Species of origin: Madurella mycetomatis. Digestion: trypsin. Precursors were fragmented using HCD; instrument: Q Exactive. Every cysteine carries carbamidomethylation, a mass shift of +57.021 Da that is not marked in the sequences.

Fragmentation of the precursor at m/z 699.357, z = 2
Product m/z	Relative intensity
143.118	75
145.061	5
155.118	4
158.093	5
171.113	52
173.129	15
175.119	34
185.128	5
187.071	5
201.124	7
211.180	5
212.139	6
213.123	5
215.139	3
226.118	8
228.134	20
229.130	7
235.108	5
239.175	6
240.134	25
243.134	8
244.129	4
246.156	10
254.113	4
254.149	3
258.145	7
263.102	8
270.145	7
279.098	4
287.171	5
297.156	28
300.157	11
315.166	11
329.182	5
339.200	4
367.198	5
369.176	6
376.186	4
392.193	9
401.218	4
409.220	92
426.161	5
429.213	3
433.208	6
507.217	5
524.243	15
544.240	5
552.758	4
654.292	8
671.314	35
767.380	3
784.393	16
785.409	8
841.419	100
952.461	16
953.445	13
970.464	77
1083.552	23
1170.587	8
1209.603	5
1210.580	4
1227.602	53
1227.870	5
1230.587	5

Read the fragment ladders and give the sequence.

The precursor's neutral mass is 1396.699 Da, given m/z 699.357 and charge 2+.

Take water plus a proton (19.018) as the start and read the y series from the C-terminus:
y1 175.119: +156.101 = R
y2 246.156: +71.037 = A
y3 409.220: +163.064 = Y
y4 524.243: +115.023 = D
y5 671.314: +147.071 = F
y6 784.393: +113.079 = L/I
y7 841.419: +57.026 = G
y8 970.464: +129.045 = E
y9 1083.552: +113.088 = L/I
y10 1170.587: +87.035 = S
y11 1227.602: +57.015 = G
Subtract the last y ion from the whole peptide (MH+): 170.10 = a gap that may be A + V, or G + L/I (this step gives no order)

b ladder from the N-terminus, baseline proton = 1.007:
b2 171.113: +170.106 = a gap that may be A + V, or G + L/I (this step gives no order)
b3 228.134: +57.021 = G
b4 315.166: +87.032 = S

That gives [170.106]GSLEGLFDYAR; these steps do not settle the rest. Read L as L or I.

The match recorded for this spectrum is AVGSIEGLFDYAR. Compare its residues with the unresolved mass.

Gap 170.106 -> AV (170.106)
Whole peptide: calculated 1396.699 Da, measured 1396.699.

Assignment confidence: 99%
Fragment ions:
a2 143.118
internal-GS 145.061
y1-17 158.093
b2 171.113
internal-SI-28 173.129
y1 175.119
internal-EG 187.071
internal-SI 201.124
internal-IE-28 215.139
internal-VGS-18 226.118
b3 228.134
y2-17 229.130
internal-YA 235.108
internal-GSI-18 240.134
internal-IE 243.134
internal-VGS 244.129
y2 246.156
internal-GSI 258.145
internal-FD 263.102
internal-DY 279.098
a4 287.171
b4-18 297.156
internal-IEG 300.157
b4 315.166
internal-LFD 376.186
y3-17 392.193
y3 409.220
internal-GLFD 433.208
y4-17 507.217
y4 524.243
y5-17 654.292
y5 671.314
y6 784.393
y7 841.419
y8-17 953.445
y8 970.464
y9 1083.552
y10 1170.587
y11-17 1210.580
y11 1227.602